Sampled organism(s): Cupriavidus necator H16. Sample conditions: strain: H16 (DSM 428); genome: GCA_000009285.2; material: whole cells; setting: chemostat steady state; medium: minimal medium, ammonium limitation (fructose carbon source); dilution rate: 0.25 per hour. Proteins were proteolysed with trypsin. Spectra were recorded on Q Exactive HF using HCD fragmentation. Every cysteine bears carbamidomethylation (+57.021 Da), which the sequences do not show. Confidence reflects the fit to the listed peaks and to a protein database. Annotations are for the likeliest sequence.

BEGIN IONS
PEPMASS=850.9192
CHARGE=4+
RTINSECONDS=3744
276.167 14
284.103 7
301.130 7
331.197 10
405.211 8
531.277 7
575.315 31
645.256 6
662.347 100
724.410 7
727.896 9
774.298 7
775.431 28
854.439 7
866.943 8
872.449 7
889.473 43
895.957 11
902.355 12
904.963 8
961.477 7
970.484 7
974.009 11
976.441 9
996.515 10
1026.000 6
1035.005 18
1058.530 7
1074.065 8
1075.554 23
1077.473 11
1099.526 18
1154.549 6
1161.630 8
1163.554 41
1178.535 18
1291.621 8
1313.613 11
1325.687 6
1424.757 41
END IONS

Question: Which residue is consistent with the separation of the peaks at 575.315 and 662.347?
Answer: A difference of 87.032 is observed; it matches serine (S), residue mass 87.032.

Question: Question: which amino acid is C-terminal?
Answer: Arginine, i.e. R.

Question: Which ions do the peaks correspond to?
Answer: y2 at 276.167, internal WN at 301.130, y3 at 405.211, y5 at 575.315, internal PADTME at 645.256, y6 at 662.347, y7 at 775.431, b15^2 at 854.439, y8-NH3 at 872.449, y8 at 889.473, b16-H2O^2 at 895.957, b16^2 at 904.963, b17-H2O^2 at 961.477, b17^2 at 970.484, b18-H2O^2 at 1026.000, b18^2 at 1035.005, y9-NH3 at 1058.530, y9 at 1075.554, b19^2 at 1099.526, b20-H2O^2 at 1154.549, b20^2 at 1163.554, b22^2 at 1313.613, b11 at 1325.687, b12 at 1424.757

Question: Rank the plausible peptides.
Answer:
1. ESVLVELFRDHVPADTMEEQWNISGLETR (firm)

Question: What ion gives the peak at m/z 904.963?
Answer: That's b16^2 at m/z 904.963, in other words the first 16 residues (ESVLVELFRDHVPADT), charge 2+.